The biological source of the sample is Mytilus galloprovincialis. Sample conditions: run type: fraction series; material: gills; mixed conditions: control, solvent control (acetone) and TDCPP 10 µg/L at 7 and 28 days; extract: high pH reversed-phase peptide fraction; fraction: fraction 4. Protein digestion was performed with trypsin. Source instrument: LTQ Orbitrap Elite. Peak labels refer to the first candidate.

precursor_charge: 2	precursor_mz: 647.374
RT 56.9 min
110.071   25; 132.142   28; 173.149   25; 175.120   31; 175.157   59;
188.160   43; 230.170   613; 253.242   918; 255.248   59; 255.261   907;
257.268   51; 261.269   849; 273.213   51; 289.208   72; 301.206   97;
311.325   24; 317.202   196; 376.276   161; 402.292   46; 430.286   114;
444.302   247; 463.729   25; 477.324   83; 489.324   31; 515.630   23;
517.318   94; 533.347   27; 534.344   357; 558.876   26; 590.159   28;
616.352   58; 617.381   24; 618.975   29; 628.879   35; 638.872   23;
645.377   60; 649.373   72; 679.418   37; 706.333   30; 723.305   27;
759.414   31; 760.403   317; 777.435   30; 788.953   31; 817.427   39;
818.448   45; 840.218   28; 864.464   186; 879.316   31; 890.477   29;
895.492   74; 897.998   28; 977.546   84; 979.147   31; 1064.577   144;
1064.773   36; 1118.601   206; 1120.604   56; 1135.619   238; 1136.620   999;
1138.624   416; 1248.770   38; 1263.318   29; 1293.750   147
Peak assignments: {"230.170": "whole tag", "534.344": "y3", "760.403": "b5", "317.202": "b1", "864.464": "y6", "376.276": "y1", "1293.750": "parent", "430.286": "b2", "517.318": "b3", "977.546": "y7", "477.324": "y2", "289.208": "a1", "649.373": "y4", "645.377": "b4", "402.292": "a2", "817.427": "b6", "759.414": "y5-18", "489.324": "a3", "777.435": "y5", "617.381": "a4"}
First choice: (tmt)-SLSQDGTK(tmt) (confidence 99%)
Modified residues: a TMT 6/10/11-plex tag on the N-terminus and a TMT 6/10/11-plex tag on K8
Chemical formula: C49[13C]8H98N12[15N]2O19
Calculated monoisotopic mass: 1292.7342 Da
Cleavages seen: 7 of 7
Organism: Mytilus galloprovincialis
Observed mass: 1292.733 Da